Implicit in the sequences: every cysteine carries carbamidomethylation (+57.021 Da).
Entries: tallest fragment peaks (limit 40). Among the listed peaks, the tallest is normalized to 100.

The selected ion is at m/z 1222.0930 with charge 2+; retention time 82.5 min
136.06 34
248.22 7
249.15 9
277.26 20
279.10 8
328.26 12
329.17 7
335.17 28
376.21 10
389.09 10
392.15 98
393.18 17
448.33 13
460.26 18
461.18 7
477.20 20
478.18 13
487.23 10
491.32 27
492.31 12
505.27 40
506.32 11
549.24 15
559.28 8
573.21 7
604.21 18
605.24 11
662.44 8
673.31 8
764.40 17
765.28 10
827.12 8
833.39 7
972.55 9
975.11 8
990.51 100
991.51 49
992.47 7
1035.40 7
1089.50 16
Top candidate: LDYLVCTDTICVPESQTLSTK, almost certain
Modified residues: only the fixed ones | Formula: C104H171N25O38S2 | Calculated monoisotopic mass: 2442.1658 Da | Precursor error: +2.3 ppm | Share of listed intensity explained: 67% | Cleavages seen: 9 of 20 | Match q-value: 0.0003 | Measured neutral mass: 2442.171 Da
Annotated peaks: 136.06 [imm. Y], 248.22 [y(2)], 335.17 [y(3)], 392.15 [b(3)], 393.18 [b(3) isotope], 448.33 [y(4)], 477.20 [a(4)], 487.23 [b(4)-H2O], 505.27 [b(4)], 506.32 [b(4) isotope], 549.24 [y(5)], 604.21 [b(5)], 764.40 [y(7) or b(6)], 972.55 [y(9)-H2O], 990.51 [y(9)], 991.51 [y(9) isotope], 1089.50 [y(10)]

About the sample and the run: Species listed for the study: Rhizobium sp. Leaf68 and Sphingomonas sp. Leaf257. Digestion: trypsin. Spectra were recorded on Orbitrap Fusion using HCD fragmentation. Fragment masses are of low resolution, good to about 0.5 m/z.